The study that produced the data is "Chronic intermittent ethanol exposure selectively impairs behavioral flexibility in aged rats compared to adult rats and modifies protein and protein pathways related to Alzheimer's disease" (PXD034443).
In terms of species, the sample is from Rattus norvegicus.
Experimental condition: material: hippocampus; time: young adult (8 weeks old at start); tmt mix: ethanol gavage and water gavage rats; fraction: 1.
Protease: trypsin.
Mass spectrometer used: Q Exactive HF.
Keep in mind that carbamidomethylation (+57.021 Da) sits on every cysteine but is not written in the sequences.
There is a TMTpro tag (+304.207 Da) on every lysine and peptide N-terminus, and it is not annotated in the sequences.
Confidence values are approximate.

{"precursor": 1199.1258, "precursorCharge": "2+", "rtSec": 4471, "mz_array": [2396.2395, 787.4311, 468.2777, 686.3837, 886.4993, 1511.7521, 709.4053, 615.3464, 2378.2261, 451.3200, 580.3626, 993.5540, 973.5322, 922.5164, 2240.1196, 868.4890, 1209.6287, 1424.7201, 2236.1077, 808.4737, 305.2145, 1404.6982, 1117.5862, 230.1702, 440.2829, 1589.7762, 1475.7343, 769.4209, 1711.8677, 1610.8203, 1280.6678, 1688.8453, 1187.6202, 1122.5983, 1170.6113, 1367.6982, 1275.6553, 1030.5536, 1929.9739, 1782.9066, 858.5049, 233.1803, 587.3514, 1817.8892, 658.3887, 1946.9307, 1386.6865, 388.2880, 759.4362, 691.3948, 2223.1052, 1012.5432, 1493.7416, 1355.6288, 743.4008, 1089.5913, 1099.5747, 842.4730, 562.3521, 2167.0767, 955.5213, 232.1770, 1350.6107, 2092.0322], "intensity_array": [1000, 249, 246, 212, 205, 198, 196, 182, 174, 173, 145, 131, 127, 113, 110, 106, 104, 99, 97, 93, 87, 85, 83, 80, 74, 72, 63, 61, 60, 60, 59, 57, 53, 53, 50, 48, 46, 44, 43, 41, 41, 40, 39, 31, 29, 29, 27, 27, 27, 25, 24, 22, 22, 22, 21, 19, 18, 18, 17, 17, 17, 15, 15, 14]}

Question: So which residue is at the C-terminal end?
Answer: Residue: lysine (K).

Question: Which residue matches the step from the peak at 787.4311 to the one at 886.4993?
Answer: The observed gap, 99.0682, agrees with the residue mass of valine (V), 99.0684.

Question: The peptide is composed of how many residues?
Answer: 17 residues long.

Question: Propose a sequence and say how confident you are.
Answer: YFATVSGSASEANVEEK
Reliability: 99%

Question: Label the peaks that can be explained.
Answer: 451.32 -> y1 +K | 580.36 -> y2 +E | 709.41 -> y3 +E | 808.47 -> y4 +V | 922.52 -> y5 +N | 993.55 -> y6 +A | 1122.60 -> y7 +E | 1209.63 -> y8 +S | 1280.67 -> y9 +A | 1367.70 -> y10 +S | 1424.72 -> y11 +G | 1511.75 -> y12 +S | 1610.82 -> y13 +V | 1711.87 -> y14 +T | 1782.91 -> y15 +A | 1929.97 -> y16 +F | 468.28 -> b1 +Y | 615.35 -> b2 +F | 686.38 -> b3 +A | 787.43 -> b4 +T | 886.50 -> b5 +V | 973.53 -> b6 +S | 1030.55 -> b7 +G | 1117.59 -> b8 +S | 1275.66 -> b10 +AS | 1404.70 -> b11 +E | 1475.73 -> b12 +A | 1589.78 -> b13 +N | 1688.85 -> b14 +V | 1817.89 -> b15 +E | 1946.93 -> b16 +E | 562.35 -> y2-H2O | 691.39 -> y3-H2O | 1493.74 -> y12-H2O | 769.42 -> b4-H2O | 868.49 -> b5-H2O | 955.52 -> b6-H2O | 1012.54 -> b7-H2O | 1099.57 -> b8-H2O | 1170.61 -> b9-H2O | 1386.69 -> b11-H2O | 440.28 -> a1 | 587.35 -> a2 | 658.39 -> a3 | 759.44 -> a4 | 858.50 -> a5 | 1089.59 -> a8 | 305.21 -> tag ion

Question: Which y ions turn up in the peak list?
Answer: y1, y2, y3, y4, y5, y6, y7, y8, y9, y10, y11, y12, y13, y14, y15 and y16.

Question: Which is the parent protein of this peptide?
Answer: Unconventional myosin-Va (Myo5a, Q9QYF3), residues 179 to 195.

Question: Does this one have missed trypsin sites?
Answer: The peptide contains none.